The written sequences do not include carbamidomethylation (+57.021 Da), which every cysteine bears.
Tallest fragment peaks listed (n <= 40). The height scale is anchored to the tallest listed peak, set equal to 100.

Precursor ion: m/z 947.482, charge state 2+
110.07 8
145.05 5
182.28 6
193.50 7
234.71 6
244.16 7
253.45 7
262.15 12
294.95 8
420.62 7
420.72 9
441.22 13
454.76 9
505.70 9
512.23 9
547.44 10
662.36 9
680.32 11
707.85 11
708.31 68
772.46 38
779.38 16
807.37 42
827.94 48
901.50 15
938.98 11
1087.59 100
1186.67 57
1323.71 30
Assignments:
mz,ion
110.07,immonium H
262.15,y2
662.36,y11++
708.31,b6
772.46,y7
779.38,a7
807.37,b7
827.94,y14++
901.50,y8
1087.59,y9
1186.67,y10
1323.71,y11
Best candidate: (-17.03)-QQPSFHVWEGLNLISR 0.90
Explained intensity: 75% | Cleavages seen: 7 of 15 | Order taken from the database: Q1-Q2, P3-F5, G10-I14, S15-R16

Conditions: The sample originates from Homo sapiens. Digest: trypsin. Fragmentation | HCD.